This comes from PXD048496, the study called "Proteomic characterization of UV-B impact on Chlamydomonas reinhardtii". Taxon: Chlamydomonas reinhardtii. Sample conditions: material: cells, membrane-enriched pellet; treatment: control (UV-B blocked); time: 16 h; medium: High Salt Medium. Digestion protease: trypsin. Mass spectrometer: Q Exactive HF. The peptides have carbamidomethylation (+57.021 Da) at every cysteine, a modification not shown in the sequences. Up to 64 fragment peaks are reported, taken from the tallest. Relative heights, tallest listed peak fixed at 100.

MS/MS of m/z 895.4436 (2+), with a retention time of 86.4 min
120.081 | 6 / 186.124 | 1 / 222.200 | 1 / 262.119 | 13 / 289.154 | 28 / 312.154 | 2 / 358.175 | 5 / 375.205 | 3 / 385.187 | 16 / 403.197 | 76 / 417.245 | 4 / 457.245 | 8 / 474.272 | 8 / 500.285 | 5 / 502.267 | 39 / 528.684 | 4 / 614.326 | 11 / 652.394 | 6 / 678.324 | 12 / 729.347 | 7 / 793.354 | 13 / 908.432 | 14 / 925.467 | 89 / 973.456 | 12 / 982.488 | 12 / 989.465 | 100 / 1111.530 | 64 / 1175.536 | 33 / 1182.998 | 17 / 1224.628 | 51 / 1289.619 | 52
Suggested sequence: (+27.99)-IFNVLGEPVDNM(+15.99)GNVK 0.90
Modified residues: formylation on the N-terminus and oxidation on M12
Chemical formula: C78H124N20O26S
Calculated mass: 1788.8716 Da
Bond coverage: 8 of 15
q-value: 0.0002
Neutral mass: 1788.873 Da
Fragment annotation:
417.245 → y4
678.324 → y6
793.354 → y7
989.465 → y9
1175.536 → y11
289.154 → b2
403.197 → b3
502.267 → b4
500.285 → y5-64
614.326 → y6-64
925.467 → y9-64
1111.530 → y11-64
1224.628 → y12-64
385.187 → b3-18
375.205 → a3
474.272 → a4
262.119 → internal-FN
312.154 → internal-PVD
120.081 → immonium F